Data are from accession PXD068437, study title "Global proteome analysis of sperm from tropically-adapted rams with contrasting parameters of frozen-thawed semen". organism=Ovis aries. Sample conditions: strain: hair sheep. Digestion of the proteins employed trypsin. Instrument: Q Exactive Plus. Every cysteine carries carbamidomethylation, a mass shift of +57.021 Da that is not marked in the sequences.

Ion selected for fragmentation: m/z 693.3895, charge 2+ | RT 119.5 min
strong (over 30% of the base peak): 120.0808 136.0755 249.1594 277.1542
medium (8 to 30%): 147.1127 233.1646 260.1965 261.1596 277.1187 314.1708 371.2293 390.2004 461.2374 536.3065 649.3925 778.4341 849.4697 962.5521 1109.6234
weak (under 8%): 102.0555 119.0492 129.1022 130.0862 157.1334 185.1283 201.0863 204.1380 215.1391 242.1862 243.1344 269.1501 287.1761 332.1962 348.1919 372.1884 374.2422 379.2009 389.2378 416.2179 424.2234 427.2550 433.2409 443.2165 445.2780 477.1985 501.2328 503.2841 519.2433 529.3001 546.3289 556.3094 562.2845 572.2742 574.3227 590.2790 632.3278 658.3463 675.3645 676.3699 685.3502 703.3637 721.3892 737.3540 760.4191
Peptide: YLFLAELFELK
Confidence: 99%
Modifications: none
Chemical formula: C70H104N12O17
Calculated mass: 1384.7642 Da
Error: +0.1 ppm
Share of listed intensity explained: 88%
Protein match: Calicin (JEQ12_009030, A0A6P7DQ58)
Location: 136-146
Protein's organism: Ovis aries
Peak labels:
imm Y: 136.0755
a2: 249.1594
imm F: 120.0808
b2: 277.1542
y7: 849.4697
internal LF-CO: 233.1646
y4: 536.3065
y8: 962.5521
internal LF: 261.1596
internal LAE: 314.1708
y9: 1109.6234
y2: 260.1965
y5: 649.3925
internal FLAE: 461.2374
internal ELF: 390.2004
y6: 778.4341
internal FE: 277.1187
y3-H2O: 371.2293
y1: 147.1127
y3: 389.2378
b3: 424.2234
internal AE: 201.0863
y1-H2O: 129.1022
internal LAEL: 427.2550
internal ELFE: 519.2433
internal EL: 243.1344
internal FLA: 332.1962
internal LA: 185.1283
internal ELF-H2O: 372.1884
y1-NH3: 130.0862
internal EL-CO: 215.1391
internal LFEL: 503.2841
y6-H2O: 760.4191
internal LFL: 374.2422
internal LA-CO: 157.1334
imm E: 102.0555
y2-H2O: 242.1862
internal LFLA: 445.2780